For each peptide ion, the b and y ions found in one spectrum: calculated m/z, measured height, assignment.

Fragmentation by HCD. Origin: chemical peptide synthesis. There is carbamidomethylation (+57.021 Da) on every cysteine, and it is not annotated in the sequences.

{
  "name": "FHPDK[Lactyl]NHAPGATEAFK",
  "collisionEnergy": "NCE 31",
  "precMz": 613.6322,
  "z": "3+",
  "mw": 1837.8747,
  "peak_list": [[147.113,445,"y1"],[285.135,999,"b2"],[294.181,122,"y2"],[333.676,19,"y6^2+"],[365.218,52,"y3"],[406.190,18,"b6^2+"],[410.714,114,"y8^2+"],[474.720,86,"b7^2+"],[494.261,42,"y4"],[510.238,79,"b8^2+"],[571.783,18,"y11^2+"],[587.275,5,"b10^2+"],[595.309,41,"y5"],[622.794,8,"b11^2+"],[671.841,61,"y12^2+"],[723.367,39,"y7"],[737.839,3,"b13^2+"],[773.358,9,"b14^2+"],[777.881,399,"y14^2+"],[811.373,7,"b6"],[820.420,371,"y8"],[846.410,7,"y15^2+"],[891.457,103,"y9"],[948.432,28,"b7"],[1028.516,71,"y10"],[1142.559,13,"y11"],[1173.544,10,"b10"],[1457.702,3,"y13"]]
}

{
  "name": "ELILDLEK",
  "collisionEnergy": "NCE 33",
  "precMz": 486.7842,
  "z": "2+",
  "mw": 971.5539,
  "peak_list": [[147.113,284,"y1"],[243.134,999,"b2"],[276.155,89,"y2"],[309.179,19,"y5^2+"],[356.218,226,"b3"],[389.239,66,"y3"],[504.266,315,"y4"],[584.329,45,"b5"],[617.350,399,"y5"],[730.435,949,"y6"]]
}

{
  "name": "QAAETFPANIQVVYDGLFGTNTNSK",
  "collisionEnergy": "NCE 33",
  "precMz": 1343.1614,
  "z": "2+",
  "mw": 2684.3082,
  "peak_list": [[136.074,587,"imm Y"],[147.113,722,"y1"],[200.103,508,"b2"],[348.188,343,"y3"],[400.183,267,"b4"],[449.235,547,"y4"],[563.278,459,"y5"],[721.348,755,"y7"],[868.416,761,"y8"],[1038.521,999,"y10"],[1316.612,608,"y12"],[1415.680,488,"y13"],[1514.749,325,"y14"]]
}

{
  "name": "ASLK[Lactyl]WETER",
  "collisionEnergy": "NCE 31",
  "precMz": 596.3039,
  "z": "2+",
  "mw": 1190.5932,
  "peak_list": [[159.076,170,"b2"],[175.119,186,"y1"],[272.160,85,"b3"],[304.162,33,"y2"],[405.209,162,"y3"],[460.727,134,"y6^2+"],[472.277,64,"b4"],[517.269,52,"y7^2+"],[534.252,261,"y4"],[658.356,20,"b5"],[720.331,999,"y5"],[920.447,370,"y6"],[1033.531,113,"y7"],[1120.563,14,"y8"]]
}